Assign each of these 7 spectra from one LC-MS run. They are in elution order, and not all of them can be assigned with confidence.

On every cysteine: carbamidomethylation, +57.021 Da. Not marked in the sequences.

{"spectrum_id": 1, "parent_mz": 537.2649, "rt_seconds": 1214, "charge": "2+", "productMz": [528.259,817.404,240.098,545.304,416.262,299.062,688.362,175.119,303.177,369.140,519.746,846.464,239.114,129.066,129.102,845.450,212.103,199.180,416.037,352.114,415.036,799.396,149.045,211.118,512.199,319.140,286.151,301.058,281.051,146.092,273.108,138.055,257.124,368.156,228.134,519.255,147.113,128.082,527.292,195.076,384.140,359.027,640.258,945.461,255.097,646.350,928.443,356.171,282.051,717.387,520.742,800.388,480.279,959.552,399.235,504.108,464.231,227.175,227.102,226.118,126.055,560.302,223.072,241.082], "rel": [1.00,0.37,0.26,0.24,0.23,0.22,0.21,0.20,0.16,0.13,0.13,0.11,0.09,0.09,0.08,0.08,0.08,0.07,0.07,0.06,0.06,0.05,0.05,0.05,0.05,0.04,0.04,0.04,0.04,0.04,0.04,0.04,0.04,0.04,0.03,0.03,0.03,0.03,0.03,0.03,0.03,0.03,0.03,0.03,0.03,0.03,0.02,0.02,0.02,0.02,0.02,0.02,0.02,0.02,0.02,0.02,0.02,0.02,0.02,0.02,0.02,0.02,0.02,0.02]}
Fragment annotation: y1 +R = 175.12, y2 +Q = 303.18, y3 +L = 416.26, y4 +E = 545.30, y5 +E[Methyl] = 688.36, y6 +E = 817.40, y7 +Q = 945.46, b2 +QQ = 257.12, y2-NH3 = 286.15, y3-NH3 = 399.24, y4-H2O = 527.29, y6-H2O = 799.40, y7-NH3 = 928.44, y7-H2O 2+ = 464.23, b2-H2O = 239.11, b2-NH3 = 240.10, b3-H2O = 368.16, b3-NH3 = 369.14, b4-NH3 = 512.20, b5-H2O = 640.26, precursor-H2O 2+ = 528.26, int(EE[Methyl]-H2O) = 255.10, int(EE[Methyl]) = 273.11
What it could be:
1. QQEE[Methyl]ELQR, probability 0.90

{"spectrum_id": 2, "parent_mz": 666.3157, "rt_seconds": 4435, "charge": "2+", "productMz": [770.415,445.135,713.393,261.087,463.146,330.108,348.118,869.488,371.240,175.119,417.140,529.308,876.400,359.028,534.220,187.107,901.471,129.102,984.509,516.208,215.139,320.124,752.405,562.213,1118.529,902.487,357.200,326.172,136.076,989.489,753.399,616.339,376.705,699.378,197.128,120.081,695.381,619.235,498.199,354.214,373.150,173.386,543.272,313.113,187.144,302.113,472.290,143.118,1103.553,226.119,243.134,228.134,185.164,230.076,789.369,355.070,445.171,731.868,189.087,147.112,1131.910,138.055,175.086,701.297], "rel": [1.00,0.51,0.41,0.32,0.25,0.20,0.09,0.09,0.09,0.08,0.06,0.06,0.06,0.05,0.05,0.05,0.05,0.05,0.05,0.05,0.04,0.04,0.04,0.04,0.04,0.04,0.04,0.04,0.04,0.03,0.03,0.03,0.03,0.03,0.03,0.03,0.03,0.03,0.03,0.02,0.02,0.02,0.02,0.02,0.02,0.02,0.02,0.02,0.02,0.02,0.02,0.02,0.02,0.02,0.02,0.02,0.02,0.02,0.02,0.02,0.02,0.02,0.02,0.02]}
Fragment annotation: y1 +R = 175.12, y3 +PV = 371.24, y4 +T = 472.29, y5 +G = 529.31, y6 +S = 616.34, y7 +P = 713.39, y7 2+ = 357.20, y8 +G = 770.42, y9 +V = 869.49, y10 +D = 984.51, b2 +YN[Ammonia-loss] = 261.09, b3 +S = 348.12, b4 +D = 463.15, b5 +V = 562.21, b6 +G = 619.24, y3-NH3 = 354.21, y7-H2O = 695.38, y8-H2O = 752.41, y8-H2O 2+ = 376.71, b3-H2O = 330.11, b4-H2O = 445.14, a3 = 320.12, a5 = 534.22, int(PV) = 197.13, Imm-Y = 136.08
What it could be:
1. YN[Ammonia-loss]SDVGPSGTPVR, probability 0.70

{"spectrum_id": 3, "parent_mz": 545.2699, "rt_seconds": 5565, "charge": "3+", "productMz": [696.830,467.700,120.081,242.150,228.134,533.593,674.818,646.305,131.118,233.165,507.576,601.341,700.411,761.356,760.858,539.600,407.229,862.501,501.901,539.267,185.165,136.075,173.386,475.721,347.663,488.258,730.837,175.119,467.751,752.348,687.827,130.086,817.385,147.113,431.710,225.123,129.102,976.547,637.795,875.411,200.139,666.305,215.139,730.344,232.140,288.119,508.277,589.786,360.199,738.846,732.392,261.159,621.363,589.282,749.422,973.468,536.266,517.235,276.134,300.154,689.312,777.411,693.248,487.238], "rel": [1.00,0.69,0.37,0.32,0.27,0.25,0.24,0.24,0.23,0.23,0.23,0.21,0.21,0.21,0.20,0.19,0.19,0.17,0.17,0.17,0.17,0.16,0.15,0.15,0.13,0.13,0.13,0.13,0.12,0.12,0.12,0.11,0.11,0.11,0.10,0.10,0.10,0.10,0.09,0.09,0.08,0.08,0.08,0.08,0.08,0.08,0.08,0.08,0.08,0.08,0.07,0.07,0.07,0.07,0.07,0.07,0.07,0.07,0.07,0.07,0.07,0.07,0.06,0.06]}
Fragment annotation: y1 +R = 175.12, y2 +G = 232.14, y3 +Q = 360.20, y4 +Q = 488.26, y5 +L = 601.34, y6 +V = 700.41, y8 2+ +PD[Cation:Ca] = 475.72, y11 2+ +GAV = 589.28, y12 2+ +N = 646.31, y13 2+ +T = 696.83, y14 2+ +Q = 760.86, y14 3+ = 507.58, b2 +LQ = 242.15, y12-NH3 2+ = 637.80, y13-H2O 2+ = 687.83, y14-NH3 2+ = 752.35, b2-NH3 = 225.12, precursor-H2O 3+ = 539.27, int(GAV) = 228.13, precursor-H2O 3+ M+1 = 539.60, y11 2+ M+1 = 589.79, y14 2+ M+1 = 761.36
What it could be:
1. LQTNGAVPDVLQQGR with a calcium ion in place of two protons (+37.947 Da); the site is not settled, probability 0.90

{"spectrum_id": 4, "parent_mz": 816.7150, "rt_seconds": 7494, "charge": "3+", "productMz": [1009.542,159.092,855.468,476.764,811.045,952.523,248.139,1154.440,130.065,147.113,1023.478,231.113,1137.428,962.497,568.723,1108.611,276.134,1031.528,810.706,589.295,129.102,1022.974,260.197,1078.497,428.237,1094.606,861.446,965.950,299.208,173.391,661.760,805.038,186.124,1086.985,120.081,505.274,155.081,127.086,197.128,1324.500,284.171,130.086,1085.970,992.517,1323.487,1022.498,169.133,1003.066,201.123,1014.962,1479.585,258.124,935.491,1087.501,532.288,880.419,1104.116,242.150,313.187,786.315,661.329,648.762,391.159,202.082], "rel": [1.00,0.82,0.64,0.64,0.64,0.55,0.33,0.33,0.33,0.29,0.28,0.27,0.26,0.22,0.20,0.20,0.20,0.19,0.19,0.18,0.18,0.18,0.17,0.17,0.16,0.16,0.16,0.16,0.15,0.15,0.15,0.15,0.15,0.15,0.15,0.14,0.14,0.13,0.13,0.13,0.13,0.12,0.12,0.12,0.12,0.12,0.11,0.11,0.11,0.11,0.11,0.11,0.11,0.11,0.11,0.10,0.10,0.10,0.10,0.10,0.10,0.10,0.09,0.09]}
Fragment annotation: y1 +K = 147.11, y2 +I = 260.20, y8 = 855.47, y8 2+ = 428.24, y9 +P = 952.52, y9 2+ = 476.76, y10 +G = 1009.54, y10 2+ = 505.27, y11 +V = 1108.61, y16 2+ = 880.42, y18 2+ +GN = 965.95, y19 2+ +N = 1022.97, b2 +QF = 276.13, b10 = 1154.44, y1-H2O = 129.10, y1-NH3 = 130.09, y9-NH3 = 935.49, y10-NH3 = 992.52, y20-NH3 2+ = 1078.50, b2-H2O = 258.12, b10-NH3 = 1137.43, b11-NH3 = 1323.49, b13-NH3 = 1479.59, a2 = 248.14, precursor-H2O 3+ = 810.71, precursor-NH3 3+ = 811.05, int(GP-CO) = 127.09, int(GP) = 155.08, Imm-F = 120.08, Imm-W = 159.09, y19 2+ M+1 = 1023.48, b11-NH3 M+1 = 1324.50
What it could be:
1. QFQNGNDVNDWVGPPNNNGVIK plus a sodium ion in place of a proton (+21.982 Da), site not determined, probability 0.90

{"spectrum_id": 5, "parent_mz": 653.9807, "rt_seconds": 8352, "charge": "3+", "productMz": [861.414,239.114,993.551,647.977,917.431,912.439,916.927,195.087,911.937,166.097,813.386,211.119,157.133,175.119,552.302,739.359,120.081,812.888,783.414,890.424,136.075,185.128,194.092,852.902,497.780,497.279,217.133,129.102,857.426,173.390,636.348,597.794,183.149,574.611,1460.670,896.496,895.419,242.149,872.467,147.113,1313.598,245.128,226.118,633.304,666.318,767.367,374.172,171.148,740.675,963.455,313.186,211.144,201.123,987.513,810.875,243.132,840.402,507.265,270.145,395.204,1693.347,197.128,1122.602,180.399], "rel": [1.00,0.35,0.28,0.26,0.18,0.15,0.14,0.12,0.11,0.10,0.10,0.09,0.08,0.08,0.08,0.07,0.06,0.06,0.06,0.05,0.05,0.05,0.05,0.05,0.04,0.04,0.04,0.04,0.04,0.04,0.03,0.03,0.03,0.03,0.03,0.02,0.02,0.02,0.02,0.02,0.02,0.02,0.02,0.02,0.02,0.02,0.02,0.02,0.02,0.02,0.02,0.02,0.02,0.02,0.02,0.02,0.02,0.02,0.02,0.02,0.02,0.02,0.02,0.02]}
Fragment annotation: y1 +R = 175.12, y6 = 857.43, y7 2+ +R = 507.27, y11 2+ = 739.36, y12 2+ +F = 812.89, y13 2+ +P = 861.41, y13 3+ = 574.61, y14 2+ +T = 911.94, b2 +HT = 239.11, y6-NH3 = 840.40, y10-NH3 = 1313.60, y11-NH3 = 1460.67, y13-NH3 2+ = 852.90, b13-H2O 2+ = 810.88, a2 = 211.12, precursor-H2O 3+ = 647.98, int(PF-CO) = 217.13, int(PQ) = 226.12, int(PF) = 245.13, Imm-F = 120.08, Imm-Y = 136.08, y12 2+ M+1 = 813.39, y14 2+ M+1 = 912.44
What it could be:
1. HTPFFD[Dehydrated]GYRPQFYFR, probability 0.85

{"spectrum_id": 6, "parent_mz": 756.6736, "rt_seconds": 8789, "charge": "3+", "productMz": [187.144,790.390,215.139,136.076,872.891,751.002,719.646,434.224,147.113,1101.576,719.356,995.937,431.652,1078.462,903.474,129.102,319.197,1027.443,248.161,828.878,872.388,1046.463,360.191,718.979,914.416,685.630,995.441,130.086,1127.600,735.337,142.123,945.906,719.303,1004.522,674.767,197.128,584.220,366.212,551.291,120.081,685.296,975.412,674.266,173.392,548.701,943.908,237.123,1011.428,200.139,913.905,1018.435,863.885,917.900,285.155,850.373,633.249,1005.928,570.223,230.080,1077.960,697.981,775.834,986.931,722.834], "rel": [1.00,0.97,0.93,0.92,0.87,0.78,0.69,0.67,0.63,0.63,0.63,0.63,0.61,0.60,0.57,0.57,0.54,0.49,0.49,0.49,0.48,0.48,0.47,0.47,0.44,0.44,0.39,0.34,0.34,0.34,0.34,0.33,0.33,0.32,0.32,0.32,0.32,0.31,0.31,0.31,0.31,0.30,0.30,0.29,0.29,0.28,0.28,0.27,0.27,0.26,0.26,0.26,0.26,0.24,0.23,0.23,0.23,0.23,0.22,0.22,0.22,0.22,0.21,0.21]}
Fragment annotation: y1 +K = 147.11, y2 +T = 248.16, y3 +A = 319.20, y4 +D = 434.22, y7 +GLD = 719.36, y8 +A = 790.39, y9 +L = 903.47, y10 +T = 1004.52, y11 +P = 1101.58, y11 2+ = 551.29, y16 2+ = 828.88, y17 2+ +S = 872.39, y18 2+ +M[Oxidation] = 945.91, y19 2+ +Y = 1027.44, y19 3+ = 685.30, y20 2+ +T = 1077.96, y20 3+ = 718.98, b2 +IT = 215.14, y1-H2O = 129.10, y1-NH3 = 130.09, y17-NH3 2+ = 863.89, y18-CH4SO 2+ = 913.91, y19-CH4SO 2+ = 995.44, y19-H2O 2+ = 1018.44, b2-H2O = 197.13, b3-H2O = 360.19, a2 = 187.14, precursor-CH4SO 3+ = 735.34, precursor-NH3 3+ = 751.00, Imm-Y = 136.08, y19 3+ M+1 = 685.63, y17 2+ M+1 = 872.89, y19-CH4SO 2+ M+1 = 995.94
What it could be:
1. ITYM[Oxidation]SPDYAAPTLAGLDDATK with a calcium ion in place of two protons (+37.947 Da); the site is not settled, probability 0.90

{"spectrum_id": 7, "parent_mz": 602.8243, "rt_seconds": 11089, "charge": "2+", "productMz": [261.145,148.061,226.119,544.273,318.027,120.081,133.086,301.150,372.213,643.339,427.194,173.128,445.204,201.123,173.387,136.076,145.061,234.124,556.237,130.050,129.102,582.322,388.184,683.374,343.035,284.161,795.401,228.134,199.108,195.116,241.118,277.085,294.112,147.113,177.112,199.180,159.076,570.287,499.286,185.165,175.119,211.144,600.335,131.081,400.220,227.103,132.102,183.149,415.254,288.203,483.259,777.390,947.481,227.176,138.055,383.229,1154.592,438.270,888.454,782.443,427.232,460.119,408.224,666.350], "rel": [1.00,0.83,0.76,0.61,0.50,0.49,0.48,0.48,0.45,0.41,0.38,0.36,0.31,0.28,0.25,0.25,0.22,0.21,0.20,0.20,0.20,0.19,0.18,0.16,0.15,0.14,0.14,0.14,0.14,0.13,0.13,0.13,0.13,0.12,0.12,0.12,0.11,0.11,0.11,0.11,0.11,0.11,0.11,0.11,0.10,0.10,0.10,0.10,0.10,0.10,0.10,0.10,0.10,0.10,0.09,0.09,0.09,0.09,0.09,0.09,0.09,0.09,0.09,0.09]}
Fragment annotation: y1 +E = 148.06, y2 +I = 261.15, b1 +[Carbamyl]-T = 145.06, b3 +VG = 301.15, b4 +S = 388.18, b5 +G = 445.20, b6 +V = 544.27, b7 +V = 643.34, y1-H2O = 130.05, b2-H2O = 226.12, b5-H2O = 427.19, int(TSII) = 415.25
What it could be:
1. [Carbamyl]-TVGSGVVTSIIE, probability 0.90

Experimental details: Proteolysis: trypsin. MS2 spectra: HCD, acquired on Orbitrap Fusion.